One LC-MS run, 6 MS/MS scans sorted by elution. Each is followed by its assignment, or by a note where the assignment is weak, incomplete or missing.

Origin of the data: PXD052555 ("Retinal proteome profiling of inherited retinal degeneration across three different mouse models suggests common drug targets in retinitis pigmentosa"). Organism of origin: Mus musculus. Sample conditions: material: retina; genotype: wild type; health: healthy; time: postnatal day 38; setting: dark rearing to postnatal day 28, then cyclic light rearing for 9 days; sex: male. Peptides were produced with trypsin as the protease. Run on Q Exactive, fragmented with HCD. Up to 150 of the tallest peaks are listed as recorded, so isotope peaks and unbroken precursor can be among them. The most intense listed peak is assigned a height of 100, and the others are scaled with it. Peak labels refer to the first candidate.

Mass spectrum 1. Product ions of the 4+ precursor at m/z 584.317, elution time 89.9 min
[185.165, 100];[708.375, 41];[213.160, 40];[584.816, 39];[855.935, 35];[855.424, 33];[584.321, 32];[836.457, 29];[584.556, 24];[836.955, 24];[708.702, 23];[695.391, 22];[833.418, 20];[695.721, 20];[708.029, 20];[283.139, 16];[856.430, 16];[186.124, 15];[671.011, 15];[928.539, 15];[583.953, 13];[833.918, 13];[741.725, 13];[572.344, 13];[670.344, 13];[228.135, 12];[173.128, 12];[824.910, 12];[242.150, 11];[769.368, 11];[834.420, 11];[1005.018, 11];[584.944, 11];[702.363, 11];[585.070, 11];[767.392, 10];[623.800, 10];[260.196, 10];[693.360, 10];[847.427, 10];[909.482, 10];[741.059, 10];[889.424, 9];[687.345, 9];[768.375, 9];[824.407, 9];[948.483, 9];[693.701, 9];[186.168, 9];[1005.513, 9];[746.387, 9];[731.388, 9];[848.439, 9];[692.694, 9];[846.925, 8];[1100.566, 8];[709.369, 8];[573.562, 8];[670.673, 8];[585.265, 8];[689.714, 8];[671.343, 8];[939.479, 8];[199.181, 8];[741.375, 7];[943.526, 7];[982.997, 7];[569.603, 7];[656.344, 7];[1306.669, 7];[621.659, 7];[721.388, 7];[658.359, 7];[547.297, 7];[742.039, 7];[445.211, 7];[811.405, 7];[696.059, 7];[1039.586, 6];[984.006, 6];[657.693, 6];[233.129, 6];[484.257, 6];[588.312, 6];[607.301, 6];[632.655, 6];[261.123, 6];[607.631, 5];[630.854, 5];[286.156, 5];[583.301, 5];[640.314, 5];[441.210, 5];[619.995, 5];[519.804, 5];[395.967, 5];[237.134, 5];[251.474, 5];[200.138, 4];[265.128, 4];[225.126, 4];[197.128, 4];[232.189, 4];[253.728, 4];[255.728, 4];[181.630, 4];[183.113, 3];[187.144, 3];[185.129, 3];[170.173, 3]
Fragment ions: no ion series assigned
Assignment: none found

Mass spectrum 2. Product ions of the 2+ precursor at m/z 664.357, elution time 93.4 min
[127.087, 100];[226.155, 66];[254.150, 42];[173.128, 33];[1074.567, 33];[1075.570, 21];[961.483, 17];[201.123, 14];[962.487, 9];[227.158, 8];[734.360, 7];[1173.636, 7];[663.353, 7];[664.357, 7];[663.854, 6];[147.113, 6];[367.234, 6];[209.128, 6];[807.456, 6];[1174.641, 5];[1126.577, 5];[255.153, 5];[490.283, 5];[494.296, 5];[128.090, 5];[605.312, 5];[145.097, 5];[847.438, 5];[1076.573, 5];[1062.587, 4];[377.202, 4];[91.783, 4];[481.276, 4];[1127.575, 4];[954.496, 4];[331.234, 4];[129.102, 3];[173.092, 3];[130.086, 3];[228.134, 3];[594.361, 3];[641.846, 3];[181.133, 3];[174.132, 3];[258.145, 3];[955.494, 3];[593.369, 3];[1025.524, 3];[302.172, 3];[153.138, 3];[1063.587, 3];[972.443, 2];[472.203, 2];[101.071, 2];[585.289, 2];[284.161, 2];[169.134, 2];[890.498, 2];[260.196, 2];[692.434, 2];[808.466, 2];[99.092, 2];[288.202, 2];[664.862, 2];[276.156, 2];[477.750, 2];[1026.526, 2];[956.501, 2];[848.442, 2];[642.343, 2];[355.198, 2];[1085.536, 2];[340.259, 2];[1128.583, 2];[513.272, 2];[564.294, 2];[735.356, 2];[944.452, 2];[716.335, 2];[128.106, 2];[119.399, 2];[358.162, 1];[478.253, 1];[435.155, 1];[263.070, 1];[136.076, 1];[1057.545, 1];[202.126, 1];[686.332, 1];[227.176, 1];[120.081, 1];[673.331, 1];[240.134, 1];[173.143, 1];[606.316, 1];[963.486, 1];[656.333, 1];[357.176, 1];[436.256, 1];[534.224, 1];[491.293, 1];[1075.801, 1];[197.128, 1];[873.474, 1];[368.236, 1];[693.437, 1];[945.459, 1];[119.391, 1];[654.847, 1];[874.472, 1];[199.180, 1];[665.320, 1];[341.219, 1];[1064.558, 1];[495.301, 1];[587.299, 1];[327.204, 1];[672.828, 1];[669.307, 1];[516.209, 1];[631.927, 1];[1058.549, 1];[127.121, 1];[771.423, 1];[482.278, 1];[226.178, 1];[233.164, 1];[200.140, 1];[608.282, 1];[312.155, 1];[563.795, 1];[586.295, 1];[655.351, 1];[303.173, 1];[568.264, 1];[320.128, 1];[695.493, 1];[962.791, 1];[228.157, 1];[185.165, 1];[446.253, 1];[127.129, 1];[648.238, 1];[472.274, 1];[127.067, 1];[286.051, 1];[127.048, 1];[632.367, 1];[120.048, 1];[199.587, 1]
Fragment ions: a1 = 127.087; a1 13C = 128.090; y1-H2O = 129.102; y1-NH3 = 130.086; y1 = 147.113; internal IN-CO = 200.140; a2 = 226.155; a2 13C = 227.158; internal IN = 228.134; b2 = 254.150; b2 13C = 255.153; y2-H2O = 258.145; y2 = 276.156; internal VIN = 327.204; internal INI = 341.219; internal NIE = 357.176; internal IED = 358.162; b3 = 367.234; b3 13C = 368.236; y3 = 377.202; internal NIED = 472.203; y4-H2O = 472.274; b4 = 481.276; b4 13C = 482.278; y4 = 490.283; y5-H2O = 587.299; b5 = 594.361; y5 = 605.312; y5 13C = 606.316; prec^2 = 664.357; prec^2 13C = 664.862; y6 = 734.360; y7 = 847.438; y7 13C = 848.442; y8-NH3 = 944.452; y8-NH3 13C = 945.459; y8 = 961.483; y8 13C = 962.487; y8 13C2 = 963.486; y9-NH3 = 1057.545; y9-NH3 13C = 1058.549; y9 = 1074.567; y9 13C = 1075.570; y9 13C2 = 1076.573; y10 = 1173.636; y10 13C = 1174.641
Assignment: (cam)-PVINIEDLTEK
Assignment confidence: 85%
Mods: carbamidomethylation on the N-terminus
Bond coverage: 10 of 10
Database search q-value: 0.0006
Protein match: Guanine nucleotide-binding protein G(T) subunit gamma-T1 (Gngt1, Q61012)
Order not fixed by the main ion series: none

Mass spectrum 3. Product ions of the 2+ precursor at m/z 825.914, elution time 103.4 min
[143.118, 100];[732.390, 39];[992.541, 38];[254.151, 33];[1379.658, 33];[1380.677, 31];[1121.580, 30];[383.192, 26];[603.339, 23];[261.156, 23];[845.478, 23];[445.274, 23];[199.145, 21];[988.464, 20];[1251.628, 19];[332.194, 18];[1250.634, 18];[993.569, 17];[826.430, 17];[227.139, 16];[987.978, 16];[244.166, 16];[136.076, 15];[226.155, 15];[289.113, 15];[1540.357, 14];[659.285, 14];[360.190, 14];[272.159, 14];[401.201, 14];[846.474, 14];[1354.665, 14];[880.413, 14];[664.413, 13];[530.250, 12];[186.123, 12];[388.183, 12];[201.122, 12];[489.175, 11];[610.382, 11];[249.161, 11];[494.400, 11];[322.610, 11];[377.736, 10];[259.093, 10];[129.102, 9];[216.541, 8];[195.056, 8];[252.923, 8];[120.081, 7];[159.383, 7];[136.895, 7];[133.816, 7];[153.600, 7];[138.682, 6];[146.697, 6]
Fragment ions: imm(F) = 120.081; y1-H2O = 129.102; a1 = 143.118; a2 = 244.166; b2-H2O = 254.151; internal EE = 259.093; y2 = 261.156; b2 = 272.159; y3 = 332.194; b3-H2O = 383.192; b3 = 401.201; y4 = 445.274; b4 = 530.250; y6 = 603.339; b5 = 659.285; y7 = 732.390; y8 = 845.478; y9 = 992.541; y10 = 1121.580; y11 = 1250.634; y11 13C = 1251.628; y12 = 1379.658
Assignment: (cam)-LTEEEFIEGTLANK
Assignment confidence: 70%

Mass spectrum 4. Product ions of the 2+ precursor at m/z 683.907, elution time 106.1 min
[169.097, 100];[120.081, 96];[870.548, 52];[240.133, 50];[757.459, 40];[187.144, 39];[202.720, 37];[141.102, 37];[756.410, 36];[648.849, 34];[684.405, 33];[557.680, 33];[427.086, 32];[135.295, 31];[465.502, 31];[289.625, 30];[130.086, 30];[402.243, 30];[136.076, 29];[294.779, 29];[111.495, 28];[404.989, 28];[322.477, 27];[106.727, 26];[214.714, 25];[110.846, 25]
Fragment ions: a2 = 141.102; b2 = 169.097; b3 = 240.133; y3 = 402.243; y6 = 757.459; y7 = 870.548
Assignment: PAAGTVILLENLR
Assignment confidence: 80%

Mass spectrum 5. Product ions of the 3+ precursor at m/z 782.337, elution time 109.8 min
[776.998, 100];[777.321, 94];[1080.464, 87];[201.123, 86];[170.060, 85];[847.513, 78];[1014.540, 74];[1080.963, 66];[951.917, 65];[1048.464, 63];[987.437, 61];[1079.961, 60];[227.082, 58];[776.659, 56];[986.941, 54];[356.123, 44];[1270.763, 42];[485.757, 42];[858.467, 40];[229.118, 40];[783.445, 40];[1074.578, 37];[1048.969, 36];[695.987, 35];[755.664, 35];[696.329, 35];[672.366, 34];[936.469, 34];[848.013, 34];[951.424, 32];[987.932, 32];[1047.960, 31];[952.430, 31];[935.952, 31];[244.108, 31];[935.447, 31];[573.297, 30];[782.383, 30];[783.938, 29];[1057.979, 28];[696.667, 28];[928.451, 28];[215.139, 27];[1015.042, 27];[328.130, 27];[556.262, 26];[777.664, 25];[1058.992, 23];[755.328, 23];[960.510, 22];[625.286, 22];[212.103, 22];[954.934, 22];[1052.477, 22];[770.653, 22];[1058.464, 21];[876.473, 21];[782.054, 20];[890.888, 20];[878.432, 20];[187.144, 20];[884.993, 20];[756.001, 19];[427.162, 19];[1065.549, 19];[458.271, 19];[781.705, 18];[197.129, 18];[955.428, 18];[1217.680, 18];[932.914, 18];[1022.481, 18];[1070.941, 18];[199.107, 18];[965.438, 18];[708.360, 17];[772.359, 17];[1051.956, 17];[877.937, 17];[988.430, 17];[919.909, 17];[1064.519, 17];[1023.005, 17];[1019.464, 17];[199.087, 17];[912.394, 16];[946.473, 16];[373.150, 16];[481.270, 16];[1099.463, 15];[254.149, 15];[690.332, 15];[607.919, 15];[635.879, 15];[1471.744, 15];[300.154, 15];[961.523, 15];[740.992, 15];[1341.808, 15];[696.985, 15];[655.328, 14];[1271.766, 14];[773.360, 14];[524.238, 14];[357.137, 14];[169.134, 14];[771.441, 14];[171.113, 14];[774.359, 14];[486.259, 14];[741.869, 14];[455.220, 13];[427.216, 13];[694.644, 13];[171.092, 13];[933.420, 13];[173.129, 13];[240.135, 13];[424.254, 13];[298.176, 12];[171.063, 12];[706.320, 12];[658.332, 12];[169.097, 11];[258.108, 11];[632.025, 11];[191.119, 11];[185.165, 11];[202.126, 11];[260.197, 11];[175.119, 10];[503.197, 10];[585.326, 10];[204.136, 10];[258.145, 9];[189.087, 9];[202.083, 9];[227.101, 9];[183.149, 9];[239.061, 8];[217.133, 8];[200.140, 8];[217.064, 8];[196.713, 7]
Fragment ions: y3^2 = 212.103; b2 = 244.108; y2-H2O = 258.145; b3 = 373.150; y7-H2O^2 = 427.216; y4 = 524.238; y5 = 625.286; y6-CH4SO = 708.360; y6-NH3 = 755.328; y6 = 772.359; y6 13C = 773.360; y6 13C2 = 774.359; prec-NH3^3 = 776.659; prec-NH3^3 13C = 776.998; y8 = 928.451; y17^2 = 951.424; y17^2 13C = 951.917; y18-CH4SO^2 = 954.934; y18-CH4SO^2 13C = 955.428; y18^2 = 986.941; y18^2 13C = 987.437; y18^2 13C2 = 987.932; y18^2 13C3 = 988.430; y20-CH4SO^2 = 1047.960; y20-CH4SO^2 13C = 1048.464; y20-CH4SO^2 13C2 = 1048.969; y20-H2O^2 = 1070.941; y20^2 = 1079.961; y20^2 13C = 1080.464; y20^2 13C2 = 1080.963
Assignment: WGEAGAEYVVESTGVFTTM(ox)EK with a calcium ion in place of two protons (+37.947 Da); the site is not settled
Assignment confidence: 40%

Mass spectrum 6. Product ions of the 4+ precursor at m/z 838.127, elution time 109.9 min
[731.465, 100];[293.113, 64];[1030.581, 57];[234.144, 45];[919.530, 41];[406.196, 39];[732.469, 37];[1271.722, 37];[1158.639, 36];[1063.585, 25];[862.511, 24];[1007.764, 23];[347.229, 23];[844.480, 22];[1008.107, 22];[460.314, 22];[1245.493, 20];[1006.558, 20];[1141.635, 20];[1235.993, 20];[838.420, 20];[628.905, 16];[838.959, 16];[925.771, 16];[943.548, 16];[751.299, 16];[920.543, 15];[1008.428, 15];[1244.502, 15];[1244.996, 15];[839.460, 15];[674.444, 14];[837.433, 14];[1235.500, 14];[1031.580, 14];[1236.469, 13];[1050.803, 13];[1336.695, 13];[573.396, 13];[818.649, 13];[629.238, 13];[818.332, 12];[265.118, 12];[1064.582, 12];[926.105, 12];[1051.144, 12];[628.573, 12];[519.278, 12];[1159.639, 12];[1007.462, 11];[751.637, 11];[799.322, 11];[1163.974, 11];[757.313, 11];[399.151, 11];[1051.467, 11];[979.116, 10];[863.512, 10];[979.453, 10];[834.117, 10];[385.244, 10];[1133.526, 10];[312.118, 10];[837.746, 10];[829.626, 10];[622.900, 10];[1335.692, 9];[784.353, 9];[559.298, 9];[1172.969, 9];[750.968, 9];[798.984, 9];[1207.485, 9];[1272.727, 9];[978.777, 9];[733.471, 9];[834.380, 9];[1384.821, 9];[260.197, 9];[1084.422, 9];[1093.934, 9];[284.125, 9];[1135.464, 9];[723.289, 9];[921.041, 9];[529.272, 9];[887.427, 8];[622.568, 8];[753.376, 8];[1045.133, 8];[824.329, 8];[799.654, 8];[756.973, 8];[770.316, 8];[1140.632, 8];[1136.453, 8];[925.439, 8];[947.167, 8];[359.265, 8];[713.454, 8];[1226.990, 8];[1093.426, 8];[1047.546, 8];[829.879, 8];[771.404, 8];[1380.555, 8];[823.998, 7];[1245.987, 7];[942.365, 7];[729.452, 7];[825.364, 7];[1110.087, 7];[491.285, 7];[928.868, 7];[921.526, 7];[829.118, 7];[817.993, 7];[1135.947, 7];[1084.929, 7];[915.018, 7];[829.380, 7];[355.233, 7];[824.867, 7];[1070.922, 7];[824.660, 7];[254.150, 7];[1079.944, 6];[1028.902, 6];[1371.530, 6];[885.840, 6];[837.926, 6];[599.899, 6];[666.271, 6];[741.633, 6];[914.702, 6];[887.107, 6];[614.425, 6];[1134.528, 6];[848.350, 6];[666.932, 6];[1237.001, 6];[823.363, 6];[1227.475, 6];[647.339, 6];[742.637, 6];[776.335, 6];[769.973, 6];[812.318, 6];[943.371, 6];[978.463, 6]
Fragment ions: y2 = 234.144; b3-H2O = 312.118; y3 = 347.229; internal GTLL = 385.244; b4-H2O = 399.151; y4 = 460.314; y5 = 573.396; y6 = 674.444; y7-H2O = 713.454; y7 = 731.465; y7 13C = 732.469; y7 13C2 = 733.471; y8 = 862.511; y8 13C = 863.512; y9 = 919.530; b16-H2O^2 = 942.365; y28^3 = 978.463; y10 = 1006.558; y29^3 = 1007.462; y11 = 1063.585; y11 13C = 1064.582; b20-H2O^2 = 1084.422; b20-H2O^2 13C = 1084.929; b20^2 = 1093.426; b20^2 13C = 1093.934; y23^2 = 1110.087; b21-NH3^2 = 1135.464; b22-NH3^2 = 1163.974; b23-NH3^2 = 1207.485; b24-H2O^2 = 1235.500; b24-H2O^2 13C = 1235.993; b24^2 = 1244.502; b24^2 13C = 1244.996; b24^2 13C2 = 1245.493; b24^2 13C3 = 1245.987; y15 = 1335.692; y15 13C = 1336.695; b27-NH3^2 = 1380.555
Assignment: EAESC(cam)DC(cam)LQGFQLTHSLGGGTGSGMGTLLISK and a potassium ion in place of a proton (+37.956 Da), position not fixed by the fragments
Assignment confidence: 40%